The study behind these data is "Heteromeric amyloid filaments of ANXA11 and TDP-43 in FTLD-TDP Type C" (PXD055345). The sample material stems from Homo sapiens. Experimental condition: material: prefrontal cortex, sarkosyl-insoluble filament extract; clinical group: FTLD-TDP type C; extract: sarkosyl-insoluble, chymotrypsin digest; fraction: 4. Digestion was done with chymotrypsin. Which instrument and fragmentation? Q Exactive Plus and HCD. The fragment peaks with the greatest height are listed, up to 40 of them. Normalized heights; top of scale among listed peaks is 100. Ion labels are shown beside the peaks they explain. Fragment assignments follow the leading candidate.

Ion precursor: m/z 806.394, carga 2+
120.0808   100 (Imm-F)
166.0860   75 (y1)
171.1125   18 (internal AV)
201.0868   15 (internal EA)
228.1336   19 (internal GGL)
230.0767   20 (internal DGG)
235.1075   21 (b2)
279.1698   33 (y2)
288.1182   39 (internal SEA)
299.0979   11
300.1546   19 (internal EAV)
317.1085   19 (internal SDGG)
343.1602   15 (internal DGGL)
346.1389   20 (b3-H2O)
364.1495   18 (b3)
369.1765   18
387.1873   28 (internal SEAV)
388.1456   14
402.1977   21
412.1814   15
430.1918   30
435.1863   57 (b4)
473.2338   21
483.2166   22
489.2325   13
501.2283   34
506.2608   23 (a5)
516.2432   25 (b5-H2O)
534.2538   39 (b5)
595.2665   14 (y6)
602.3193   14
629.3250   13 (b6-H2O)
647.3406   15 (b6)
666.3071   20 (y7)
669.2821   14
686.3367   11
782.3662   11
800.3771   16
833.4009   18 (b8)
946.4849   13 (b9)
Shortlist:
- FSEAVIEGLASDGGLF: 99%
Mods: none; Bonds covered: 10 of 15; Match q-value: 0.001; Source protein: Threonine synthase-like 1 (THNSL1, Q8IYQ7)